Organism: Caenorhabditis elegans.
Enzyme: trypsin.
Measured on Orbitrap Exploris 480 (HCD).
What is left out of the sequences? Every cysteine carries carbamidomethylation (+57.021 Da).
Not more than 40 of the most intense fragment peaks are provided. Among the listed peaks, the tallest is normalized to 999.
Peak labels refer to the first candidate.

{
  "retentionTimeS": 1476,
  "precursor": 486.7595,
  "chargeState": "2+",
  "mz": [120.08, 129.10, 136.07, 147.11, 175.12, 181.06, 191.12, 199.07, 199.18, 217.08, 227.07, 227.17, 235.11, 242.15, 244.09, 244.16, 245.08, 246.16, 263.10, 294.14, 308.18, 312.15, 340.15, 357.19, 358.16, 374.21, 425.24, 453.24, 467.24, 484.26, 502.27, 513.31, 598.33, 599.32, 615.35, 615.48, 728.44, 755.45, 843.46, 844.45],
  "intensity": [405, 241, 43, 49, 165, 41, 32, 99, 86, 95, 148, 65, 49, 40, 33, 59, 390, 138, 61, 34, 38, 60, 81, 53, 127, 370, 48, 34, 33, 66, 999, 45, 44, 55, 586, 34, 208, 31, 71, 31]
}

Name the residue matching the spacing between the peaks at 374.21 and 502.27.
The match is glutamine (Q): gap 128.06, residue mass 128.06.

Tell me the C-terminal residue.
R (arginine).

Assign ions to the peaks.
175.12: y1; 246.16: y2; 374.21: y3; 502.27: y4; 615.35: y5; 308.18: y5++; 728.44: y6; 843.46: y7; 245.08: b2; 358.16: b3; 357.19: y3-NH3; 484.26: y4-H2O; 598.33: y5-NH3; 227.07: b2-H2O; 340.15: b3-H2O; 453.24: b4-H2O; 217.08: a2; 199.18: internal LL-CO; 227.17: internal LL; 242.15: internal LQ

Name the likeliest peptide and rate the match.
* EDLLQQAR, probability 99%

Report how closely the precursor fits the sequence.
Using the theoretical m/z of 486.7591, one obtains an error of +0.9 ppm.

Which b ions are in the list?
b2 and b3.

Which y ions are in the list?
y1, y2, y3, y4, y5, y6 and y7.

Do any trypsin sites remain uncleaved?
None were missed.